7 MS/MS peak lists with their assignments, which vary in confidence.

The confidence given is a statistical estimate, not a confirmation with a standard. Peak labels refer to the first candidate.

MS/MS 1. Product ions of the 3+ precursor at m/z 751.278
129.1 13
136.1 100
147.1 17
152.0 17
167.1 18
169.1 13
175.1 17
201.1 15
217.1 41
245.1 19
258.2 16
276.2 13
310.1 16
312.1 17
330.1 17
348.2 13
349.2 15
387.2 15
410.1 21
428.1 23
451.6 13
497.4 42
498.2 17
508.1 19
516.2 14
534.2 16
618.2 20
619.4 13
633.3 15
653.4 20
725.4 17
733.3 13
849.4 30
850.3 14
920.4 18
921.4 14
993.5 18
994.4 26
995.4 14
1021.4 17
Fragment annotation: no ion series assigned
Sequence: not identified

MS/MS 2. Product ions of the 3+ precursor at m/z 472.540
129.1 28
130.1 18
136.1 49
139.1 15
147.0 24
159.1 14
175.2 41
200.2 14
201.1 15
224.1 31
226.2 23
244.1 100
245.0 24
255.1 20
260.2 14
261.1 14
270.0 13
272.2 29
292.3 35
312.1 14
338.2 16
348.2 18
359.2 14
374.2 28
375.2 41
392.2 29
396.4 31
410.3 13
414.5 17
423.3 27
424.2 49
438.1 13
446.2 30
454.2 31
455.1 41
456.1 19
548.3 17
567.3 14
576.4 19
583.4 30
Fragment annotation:
175.2: y1
272.2: y2
359.2: y3
446.2: y4
583.4: y5
292.3: y5++
455.1: y8++
576.4: y11++
410.3: b5-H3PO4
Sequence: S(ph)PGSVSTHHSSPR
Reliability: medium
Alternatives: SPGS(ph)VSTHHSSPR, very low
Same sequence; the site is what is uncertain.

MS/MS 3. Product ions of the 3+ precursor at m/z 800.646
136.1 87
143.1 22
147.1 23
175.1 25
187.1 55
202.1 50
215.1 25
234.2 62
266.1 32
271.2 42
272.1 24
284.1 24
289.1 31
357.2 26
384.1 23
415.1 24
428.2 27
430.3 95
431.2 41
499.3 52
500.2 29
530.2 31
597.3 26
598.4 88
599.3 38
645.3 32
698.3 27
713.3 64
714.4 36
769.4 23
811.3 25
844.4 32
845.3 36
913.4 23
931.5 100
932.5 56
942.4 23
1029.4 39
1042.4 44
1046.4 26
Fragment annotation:
147.1: y1
234.2: y2
430.3: y4
597.3: y5
811.3: y7
942.4: y8
1029.4: y9
202.1: b2
289.1: b3
499.3: y5-H3PO4
598.4: y6-H3PO4
713.3: y7-H3PO4
357.2: y7-H3PO4++
844.4: y8-H3PO4
931.5: y9-H3PO4
384.1: b4-H2O
1046.4: b10-H3PO4
599.3: y6-H3PO4 isotope
714.4: y7-H3PO4 isotope
932.5: y9-H3PO4 isotope
Sequence: SNSLDDS(ph)TEDVQSMDVS(ph)PVSK
Reliability: low
Alternatives: SNSLDDST(ph)EDVQSMDVS(ph)PVSK, very low
Same sequence; the site is what is uncertain.

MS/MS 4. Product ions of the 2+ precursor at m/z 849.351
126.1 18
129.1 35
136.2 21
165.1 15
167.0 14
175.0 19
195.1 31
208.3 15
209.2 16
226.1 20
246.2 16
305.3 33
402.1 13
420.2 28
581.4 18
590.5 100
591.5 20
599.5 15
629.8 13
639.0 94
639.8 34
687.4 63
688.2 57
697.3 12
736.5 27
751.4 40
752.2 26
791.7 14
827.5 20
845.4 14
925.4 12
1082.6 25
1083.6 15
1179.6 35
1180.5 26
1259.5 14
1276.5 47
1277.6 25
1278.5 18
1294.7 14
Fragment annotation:
175.0: y1
246.2: y2
226.1: b2
845.4: y9-H3PO4
925.4: y9-H2O
208.3: b2-H2O
209.2: b2-NH3
305.3: b3-H2O
402.1: b4-H2O or y4-H2O
420.2: y4 or b4
Sequence: KPPPPAS(ph)PGSS(ph)DSSAR
Reliability: very low
Alternatives: KPPPPAS(ph)PGS(ph)SDSSAR, very low; KPPPPAS(ph)PGSSDSS(ph)AR, very low; KPPPPAS(ph)PGSSDS(ph)SAR, very low
Same sequence; the site is what is uncertain.

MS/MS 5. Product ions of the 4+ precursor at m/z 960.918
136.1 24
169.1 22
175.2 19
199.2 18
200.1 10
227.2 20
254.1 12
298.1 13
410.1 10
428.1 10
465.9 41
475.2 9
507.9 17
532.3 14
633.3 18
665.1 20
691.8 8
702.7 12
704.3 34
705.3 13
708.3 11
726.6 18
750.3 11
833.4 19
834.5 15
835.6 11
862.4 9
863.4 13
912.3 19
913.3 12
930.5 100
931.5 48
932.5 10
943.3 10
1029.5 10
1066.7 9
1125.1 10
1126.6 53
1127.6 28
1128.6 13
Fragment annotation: no ion series assigned
Sequence: no peptide assigned

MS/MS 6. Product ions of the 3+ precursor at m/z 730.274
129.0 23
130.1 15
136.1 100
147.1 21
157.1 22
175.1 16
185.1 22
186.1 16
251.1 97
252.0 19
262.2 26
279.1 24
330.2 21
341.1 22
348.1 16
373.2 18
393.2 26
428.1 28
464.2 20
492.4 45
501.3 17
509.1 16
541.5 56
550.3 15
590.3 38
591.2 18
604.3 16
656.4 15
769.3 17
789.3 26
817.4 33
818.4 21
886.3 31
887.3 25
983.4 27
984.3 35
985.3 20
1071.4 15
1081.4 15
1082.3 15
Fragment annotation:
147.1: y1
262.2: y2
985.3: y7
1082.3: y8
590.3: y9++
279.1: b2
393.2: b3
464.2: b4
129.0: y1-H2O
373.2: y3-H2O
984.3: y8-H3PO4
1081.4: y9-H3PO4
604.3: b6-H2O
251.1: a2
541.5: y9-H3PO4++ or y8++
136.1: imm. Y
Sequence: DYNASASTISPPS(ph)S(ph)MEEDK
Reliability: high

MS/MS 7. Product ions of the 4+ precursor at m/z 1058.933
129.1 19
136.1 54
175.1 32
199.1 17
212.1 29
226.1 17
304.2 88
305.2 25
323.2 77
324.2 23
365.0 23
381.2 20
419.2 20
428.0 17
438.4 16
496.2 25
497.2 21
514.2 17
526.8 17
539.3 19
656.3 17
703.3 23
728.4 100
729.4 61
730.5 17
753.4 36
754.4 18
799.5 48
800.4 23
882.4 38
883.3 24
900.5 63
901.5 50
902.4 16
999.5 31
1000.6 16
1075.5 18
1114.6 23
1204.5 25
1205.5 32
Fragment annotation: no ion series assigned
Sequence: unidentified

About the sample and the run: Biological source: Mus musculus. Acquisition was done on Orbitrap Fusion Lumos. Fragment m/z values are accurate only to about 0.5.